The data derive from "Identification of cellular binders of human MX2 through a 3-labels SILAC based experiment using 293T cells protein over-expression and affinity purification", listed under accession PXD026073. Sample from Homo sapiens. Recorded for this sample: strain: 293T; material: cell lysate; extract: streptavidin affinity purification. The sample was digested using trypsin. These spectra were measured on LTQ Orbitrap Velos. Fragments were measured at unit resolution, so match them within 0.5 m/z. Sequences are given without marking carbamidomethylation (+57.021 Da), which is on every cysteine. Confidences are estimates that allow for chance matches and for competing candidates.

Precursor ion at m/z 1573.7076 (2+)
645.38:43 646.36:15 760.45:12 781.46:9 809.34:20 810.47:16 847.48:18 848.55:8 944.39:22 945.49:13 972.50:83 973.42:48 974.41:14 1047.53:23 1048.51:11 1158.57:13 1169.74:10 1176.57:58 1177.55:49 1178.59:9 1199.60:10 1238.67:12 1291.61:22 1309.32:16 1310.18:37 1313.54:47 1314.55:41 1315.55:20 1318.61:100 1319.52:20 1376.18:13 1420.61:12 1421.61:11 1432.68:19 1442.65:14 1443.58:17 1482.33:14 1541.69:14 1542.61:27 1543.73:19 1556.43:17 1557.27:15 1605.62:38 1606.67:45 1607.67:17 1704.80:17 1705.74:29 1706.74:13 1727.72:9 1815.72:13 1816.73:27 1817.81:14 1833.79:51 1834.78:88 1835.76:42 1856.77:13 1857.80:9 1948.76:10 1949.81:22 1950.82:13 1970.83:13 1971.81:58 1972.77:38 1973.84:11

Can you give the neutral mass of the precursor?
Computed: 3145.401 Da. Method: (m/z − 1.00728) × 2.

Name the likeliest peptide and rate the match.
ALVLDCHYPEDEVGQEDEAESDIFSIR[+10.0083]
Confidence: very high, 99%

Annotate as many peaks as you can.
y5 (645.38), y5 isotope (646.36), y6 (760.45), a7 (781.46), b7 (809.34), y7 (847.48), y7 isotope (848.55), a8 (944.39), b8 (972.50), b8 isotope (973.42), y9 (1047.53), y9 isotope (1048.51), y10-H2O (1158.57), y20^2 (1169.74), y10 (1176.57), y10 isotope (1177.55), y11 (1291.61), b11 (1313.54), b11 isotope (1314.55), y12 (1420.61), y12 isotope (1421.61), b12 (1442.65), b13 (1541.69), y14 (1605.62), y14 isotope (1606.67), y15 (1704.80), y16 (1833.79), y17 (1948.76), b17 (1970.83)

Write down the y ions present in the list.
y5, y6, y7, y9, y10, y11, y12, y14, y15, y16, y17 and y20.